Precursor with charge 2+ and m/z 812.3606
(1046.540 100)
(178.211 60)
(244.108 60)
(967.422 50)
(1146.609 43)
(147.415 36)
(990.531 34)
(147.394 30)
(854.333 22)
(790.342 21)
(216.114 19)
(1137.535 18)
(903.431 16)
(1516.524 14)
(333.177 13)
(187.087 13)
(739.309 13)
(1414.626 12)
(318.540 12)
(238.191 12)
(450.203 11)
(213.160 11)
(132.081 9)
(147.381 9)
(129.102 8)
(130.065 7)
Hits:
* GWDQGLLDM(ox)C(cam)VGEK (90%)
Modified residues: oxidation on M9 and carbamidomethylation on C10; Precursor error: -0.1 ppm; Intensity explained: 37%; Bonds covered: 6 of 13; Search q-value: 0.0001; Order not fixed by the main ion series: G1-W2, D3-Q4, G5-L6, M9-V11, G12-K14
Peak identities: 244.11 is b2; 967.42 is y8; 854.33 is y7; 790.34 is y7-CH4SO; 216.11 is a2; 1137.54 is y10; 903.43 is y8-CH4SO; 333.18 is y3; 739.31 is y6; 129.10 is y1-H2O

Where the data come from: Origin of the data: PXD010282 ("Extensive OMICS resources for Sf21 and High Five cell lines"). Species listed for the study: Spodoptera frugiperda and Trichoplusia ni. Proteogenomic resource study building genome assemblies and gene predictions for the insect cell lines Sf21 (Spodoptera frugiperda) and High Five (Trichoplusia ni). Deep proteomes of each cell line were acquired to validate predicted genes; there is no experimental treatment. Sample conditions: strain: High Five; material: cells; extract: tryptic peptides, high pH reversed-phase prefractionated; method: MaxQuant Andromeda peak list, HCD FTMS. Cleavage enzyme: trypsin. Fragment peaks have been charge-reduced to 1+ wherever their charge could be determined.